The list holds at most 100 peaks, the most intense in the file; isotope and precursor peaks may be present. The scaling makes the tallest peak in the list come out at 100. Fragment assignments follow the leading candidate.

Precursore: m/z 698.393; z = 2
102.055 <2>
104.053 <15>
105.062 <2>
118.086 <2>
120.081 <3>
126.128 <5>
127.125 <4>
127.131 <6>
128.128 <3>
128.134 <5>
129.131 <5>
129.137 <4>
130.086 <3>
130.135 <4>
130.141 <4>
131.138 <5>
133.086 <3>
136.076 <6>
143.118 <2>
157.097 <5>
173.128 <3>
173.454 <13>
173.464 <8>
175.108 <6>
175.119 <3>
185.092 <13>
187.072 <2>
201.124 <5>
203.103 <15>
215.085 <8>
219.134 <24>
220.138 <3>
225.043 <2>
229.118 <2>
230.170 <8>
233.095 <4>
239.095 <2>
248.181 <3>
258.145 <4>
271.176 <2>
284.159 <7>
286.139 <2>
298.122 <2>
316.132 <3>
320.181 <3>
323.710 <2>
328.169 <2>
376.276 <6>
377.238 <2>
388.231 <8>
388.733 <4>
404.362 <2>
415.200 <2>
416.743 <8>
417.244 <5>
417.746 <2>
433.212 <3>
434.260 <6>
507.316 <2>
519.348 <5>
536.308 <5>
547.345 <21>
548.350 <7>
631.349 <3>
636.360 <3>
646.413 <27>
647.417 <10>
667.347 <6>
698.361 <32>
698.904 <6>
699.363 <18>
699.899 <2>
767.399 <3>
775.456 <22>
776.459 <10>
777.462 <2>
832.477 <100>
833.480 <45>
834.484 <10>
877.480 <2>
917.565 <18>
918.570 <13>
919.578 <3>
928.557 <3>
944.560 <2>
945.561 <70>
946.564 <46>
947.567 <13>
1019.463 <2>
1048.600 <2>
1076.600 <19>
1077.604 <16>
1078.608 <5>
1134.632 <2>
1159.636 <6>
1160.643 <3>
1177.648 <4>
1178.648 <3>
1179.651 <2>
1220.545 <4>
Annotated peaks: 118.086 -> y1, 219.134 -> y2, 320.181 -> y3, 377.238 -> b1, 434.260 -> b2, 547.345 -> b3, 646.413 -> b4, 775.456 -> b5, 832.477 -> b6, 945.561 -> b7, 1076.600 -> b8, 1177.648 -> b9, 201.124 -> y2-H2O, 433.212 -> y4-H2O, 1159.636 -> b9-H2O, 519.348 -> a3, 917.565 -> a7, 1048.600 -> a8, 175.108 -> internal-TT-CO, 185.092 -> internal-TT-H2O, 187.072 -> internal-EG, 203.103 -> internal-TT, 215.085 -> internal-MT-H2O, 229.118 -> internal-VE, 233.095 -> internal-MT, 286.139 -> internal-VEG, 102.055 -> E immonium, 104.053 -> M immonium, 120.081 -> F immonium, 230.170 -> tag ion, 126.128 -> tag reporter, 127.125 -> tag reporter, 127.131 -> tag reporter, 128.128 -> tag reporter, 128.134 -> tag reporter, 129.131 -> tag reporter, 129.137 -> tag reporter, 130.135 -> tag reporter, 130.141 -> tag reporter, 131.138 -> tag reporter, 220.138 -> y2 iso1, 548.350 -> b3 iso1, 647.417 -> b4 iso1, 776.459 -> b5 iso1, 777.462 -> b5 iso2, 833.480 -> b6 iso1, 834.484 -> b6 iso2, 918.570 -> a7 iso1, 919.578 -> a7 iso2, 946.564 -> b7 iso1, 947.567 -> b7 iso2, 1077.604 -> b8 iso1, 1078.608 -> b8 iso2, 1160.643 -> b9-H2O iso1, 1178.648 -> b9 iso1, 1179.651 -> b9 iso2
Shortlist: {"[TMT6plex]-FGIVEGLMTTV": "99%"}
Formula: C61[13C]4H107N12[15N]O18S
Monoisotopic mass: 1394.7682 Da
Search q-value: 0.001

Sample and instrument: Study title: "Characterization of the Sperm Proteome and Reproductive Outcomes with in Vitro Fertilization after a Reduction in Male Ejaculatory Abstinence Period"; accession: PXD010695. The sample material stems from Homo sapiens. The sample: material: sperm from semen; clinical group: normal. The digest was prepared with trypsin. Note that the data were acquired on Orbitrap Fusion with HCD fragmentation.